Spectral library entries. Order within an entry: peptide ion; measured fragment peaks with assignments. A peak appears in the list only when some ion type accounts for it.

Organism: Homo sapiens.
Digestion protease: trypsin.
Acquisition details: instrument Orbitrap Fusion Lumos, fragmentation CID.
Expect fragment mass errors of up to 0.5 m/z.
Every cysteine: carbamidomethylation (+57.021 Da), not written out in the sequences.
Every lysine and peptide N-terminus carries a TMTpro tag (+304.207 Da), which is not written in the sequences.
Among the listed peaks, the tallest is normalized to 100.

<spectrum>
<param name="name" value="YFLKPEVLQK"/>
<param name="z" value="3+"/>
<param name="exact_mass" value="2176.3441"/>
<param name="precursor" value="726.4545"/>
<mass_to_charge>451.27 580.84 615.43 692.54 693.36 693.98 743.35 782.01 791.53 799.95 863.95 1000.63 1017.61 1018.67 1160.72</mass_to_charge>
<ab>37 100 8 29 13 40 21 10 18 18 35 9 60 23 9</ab>
<annotation>"y1" "b4²⁺" "b2" "y3" "y3 13C" "b6²⁺" "b7²⁺" "y8²⁺" "y4" "b8²⁺" "b9²⁺" "y6-NH3" "y6" "y6 13C" "b4"</annotation>
</spectrum>
Confidence in the match: 0.99

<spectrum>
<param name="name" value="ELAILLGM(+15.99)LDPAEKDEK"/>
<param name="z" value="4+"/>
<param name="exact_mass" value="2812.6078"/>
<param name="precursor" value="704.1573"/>
<mass_to_charge>451.35 564.42 580.36 581.36 600.70 618.45 620.08 637.88 686.43 695.65 712.97 731.52 770.42 827.01 844.58 845.52 900.49 928.98 957.64 1389.73</mass_to_charge>
<ab>56 20 38 89 13 16 36 35 47 21 69 39 100 20 46 23 22 51 37 12</ab>
<annotation>"y1" "y4²⁺" "y2" "b8²⁺" "y10³⁺" "b3" "y11³⁺" "b9²⁺" "b10-H2O²⁺" "b10²⁺" "y7²⁺" "b4" "y8²⁺" "y9²⁺" "b5" "b5 13C" "y10²⁺" "y11²⁺" "b6" "b10"</annotation>
</spectrum>
Confidence in the match: 0.99

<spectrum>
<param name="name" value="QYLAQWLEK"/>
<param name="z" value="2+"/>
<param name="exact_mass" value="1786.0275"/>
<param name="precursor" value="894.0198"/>
<mass_to_charge>433.26 451.31 452.18 580.29 596.33 693.54 709.42 710.45 780.47 781.34 879.69 908.55 1007.58 1078.51 1079.52 1094.65 1191.74 1192.74 1207.69 1208.75 1336.68 1337.58 1354.77 1355.77</mass_to_charge>
<ab>36 100 19 38 32 46 60 22 57 28 22 46 38 79 30 64 37 19 41 21 57 23 50 28</ab>
<annotation>"b1" "y1" "y1 13C" "y2" "b2" "y3" "b3" "b3 13C" "b4" "b4 13C" "y4" "b5" "y5" "y6" "y6 13C" "b6" "y7" "y7 13C" "b7" "b7 13C" "b8" "b8 13C" "y8" "y8 13C"</annotation>
</spectrum>
Confidence in the match: 0.99

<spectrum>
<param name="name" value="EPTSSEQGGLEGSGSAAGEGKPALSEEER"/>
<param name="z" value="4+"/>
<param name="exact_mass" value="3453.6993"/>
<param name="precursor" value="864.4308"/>
<mass_to_charge>434.33 632.40 645.88 649.35 681.90 710.38 719.39 803.44 838.99 874.55 916.43 918.08 925.53 930.48 931.49 935.50 946.46 1018.59 1063.50 1083.02 1263.20 1290.66</mass_to_charge>
<ab>30 9 15 20 8 45 8 63 30 8 12 9 37 100 49 9 22 42 17 16 15 8</ab>
<annotation>"b1" "b3" "b10²⁺" "y5" "y9²⁺" "y10²⁺ or b11²⁺" "b4" "y12²⁺" "y13²⁺" "y14²⁺" "b17-H2O²⁺" "y15²⁺" "b17²⁺" "y8" "y8 13C" "b6" "y16²⁺" "y18²⁺ or b19²⁺" "b7" "y19²⁺" "b21²⁺" "b10"</annotation>
</spectrum>
Confidence in the match: 0.99

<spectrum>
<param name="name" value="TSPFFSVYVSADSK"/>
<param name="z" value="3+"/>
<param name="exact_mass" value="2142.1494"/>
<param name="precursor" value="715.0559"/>
<mass_to_charge>451.33 536.08 538.41 617.31 635.35 653.41 654.37 666.95 724.41 736.84 737.41 793.50 794.44 811.42 847.02 1070.57</mass_to_charge>
<ab>85 14 22 44 22 52 13 100 12 44 16 26 26 21 61 15</ab>
<annotation>"y1" "b7²⁺" "y2" "b8²⁺" "y3-H2O" "y3" "y3 13C" "b9²⁺" "y4" "b11-H2O²⁺" "b4" "y5-H2O" "y5-NH3 or b12-H2O²⁺" "y5" "b13²⁺" "b7"</annotation>
</spectrum>
Confidence in the match: 0.99